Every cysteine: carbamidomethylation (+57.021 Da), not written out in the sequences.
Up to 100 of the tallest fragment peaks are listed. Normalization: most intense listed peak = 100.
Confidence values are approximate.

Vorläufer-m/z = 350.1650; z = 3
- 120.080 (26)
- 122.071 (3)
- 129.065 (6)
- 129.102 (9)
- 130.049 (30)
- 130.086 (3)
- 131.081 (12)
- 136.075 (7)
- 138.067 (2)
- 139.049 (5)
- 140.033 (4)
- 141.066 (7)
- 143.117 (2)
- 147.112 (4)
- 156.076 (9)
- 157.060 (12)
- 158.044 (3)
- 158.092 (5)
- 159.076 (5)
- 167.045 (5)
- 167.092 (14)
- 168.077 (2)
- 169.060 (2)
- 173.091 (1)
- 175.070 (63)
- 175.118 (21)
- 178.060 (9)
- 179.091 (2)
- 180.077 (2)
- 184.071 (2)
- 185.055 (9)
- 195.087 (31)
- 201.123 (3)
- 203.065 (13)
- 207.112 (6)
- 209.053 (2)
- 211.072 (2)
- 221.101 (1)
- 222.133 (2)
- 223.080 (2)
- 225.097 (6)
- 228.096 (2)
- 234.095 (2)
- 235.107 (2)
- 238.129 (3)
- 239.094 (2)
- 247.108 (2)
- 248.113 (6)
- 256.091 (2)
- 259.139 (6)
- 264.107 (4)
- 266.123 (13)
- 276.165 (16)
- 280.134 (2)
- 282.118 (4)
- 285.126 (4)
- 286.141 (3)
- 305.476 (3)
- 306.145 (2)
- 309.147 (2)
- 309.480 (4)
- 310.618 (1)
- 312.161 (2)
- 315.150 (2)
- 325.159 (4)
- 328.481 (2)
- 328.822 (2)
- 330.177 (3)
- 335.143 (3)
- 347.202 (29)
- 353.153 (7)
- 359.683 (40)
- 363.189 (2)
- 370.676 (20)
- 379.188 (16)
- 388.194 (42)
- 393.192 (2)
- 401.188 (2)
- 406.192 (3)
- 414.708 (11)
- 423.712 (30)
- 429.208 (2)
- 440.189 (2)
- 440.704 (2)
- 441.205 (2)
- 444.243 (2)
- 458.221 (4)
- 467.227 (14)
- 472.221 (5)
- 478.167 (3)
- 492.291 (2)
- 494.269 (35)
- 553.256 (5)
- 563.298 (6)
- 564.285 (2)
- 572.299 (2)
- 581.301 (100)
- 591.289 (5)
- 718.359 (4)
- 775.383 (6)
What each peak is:
y1 175.118
y2 276.165
y3 347.202
y4 494.269
y5 581.301
y6 718.359
y6²⁺ 359.683
y7 775.383
y7²⁺ 388.194
y8²⁺ 423.712
y9²⁺ 467.227
b2 203.065
y1-NH3 158.092
y2-NH3 259.139
y3-NH3 330.177
y7-H2O²⁺ 379.188
y8-H2O²⁺ 414.708
y9-H2O²⁺ 458.221
b2-H2O 185.055
b3-H2O 256.091
a2 175.070
AG internal 129.065
SA-CO internal 131.081
SA-H2O internal 141.066
SA internal 159.076
GH-CO internal 167.092
AT internal 173.091
GH internal 195.087
SF-CO internal 207.112
HS internal 225.097
SF internal 235.107
GHS-H2O internal 264.107
AGH internal 266.123
GHS internal 282.118
SFA internal 306.145
SAGH internal 353.153
Imm-F 120.080
Sequences that fit:
1. DSAGHSFATR	0.99
Mods: none
Chemical formula: C43H65N15O16
Precursor mass error: -0.2 ppm
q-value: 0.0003
Protein's organism: Caenorhabditis elegans

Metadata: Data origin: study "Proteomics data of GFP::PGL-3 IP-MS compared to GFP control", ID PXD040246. The sample originates from Caenorhabditis elegans. Sample conditions: material: embryos; treatment: heat stress (26 °C); extract: GFP-Trap immunoprecipitation. enzyme=trypsin. Data were collected with HCD fragmentation on Orbitrap Exploris 480.